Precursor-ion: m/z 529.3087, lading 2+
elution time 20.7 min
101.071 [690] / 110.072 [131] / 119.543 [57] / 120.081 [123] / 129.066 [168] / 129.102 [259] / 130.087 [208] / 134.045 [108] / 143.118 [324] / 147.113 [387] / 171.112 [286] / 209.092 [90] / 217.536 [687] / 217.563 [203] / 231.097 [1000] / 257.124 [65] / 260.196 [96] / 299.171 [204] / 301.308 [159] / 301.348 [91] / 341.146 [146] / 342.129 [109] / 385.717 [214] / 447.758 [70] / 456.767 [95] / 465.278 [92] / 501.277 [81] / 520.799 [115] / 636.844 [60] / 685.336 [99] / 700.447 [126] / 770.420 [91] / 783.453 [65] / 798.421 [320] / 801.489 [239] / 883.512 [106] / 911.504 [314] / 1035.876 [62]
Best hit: GAQTGRNLLK [confident]
Monoisotopic mass: 1056.6040 Da
Mass error: -1.1 ppm
Intensity explained: 47%
Backbone bonds with an ion: 6 of 9
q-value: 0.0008
Protein match: V-type proton ATPase subunit D (Atp6v1d, P57746)
Taxon: Mus musculus
Measured neutral mass: 1056.603 Da
Peak annotations:
101.071 [690] a2 / 110.072 [131] none / 119.543 [57] none / 120.081 [123] none / 129.066 [168] b2 / 129.102 [259] y1-H2O / 130.087 [208] y1-NH3 / 134.045 [108] none / 143.118 [324] none / 147.113 [387] y1 / 171.112 [286] none / 209.092 [90] none / 217.536 [687] none / 217.563 [203] none / 231.097 [1000] none / 257.124 [65] b3 / 260.196 [96] y2 / 299.171 [204] none / 301.308 [159] none / 301.348 [91] none / 341.146 [146] b4-NH3 / 342.129 [109] none / 385.717 [214] none / 447.758 [70] none / 456.767 [95] y8-NH3^2 / 465.278 [92] y8^2 / 501.277 [81] none / 520.799 [115] p-NH3^2 / 636.844 [60] none / 685.336 [99] b7 / 700.447 [126] y6 / 770.420 [91] a8 / 783.453 [65] none / 798.421 [320] b8 / 801.489 [239] y7 / 883.512 [106] a9 / 911.504 [314] b9 / 1035.876 [62] none

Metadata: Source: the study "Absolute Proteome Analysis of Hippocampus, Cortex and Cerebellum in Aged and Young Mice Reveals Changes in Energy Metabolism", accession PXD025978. Sample source (organism): Mus musculus. Recorded for this sample: strain: C57BL/10J; extract: SDS lysate, MED FASP LysC and trypsin digest. Enzymatic digestion was performed using trypsin. These are HCD spectra acquired on Q Exactive HF.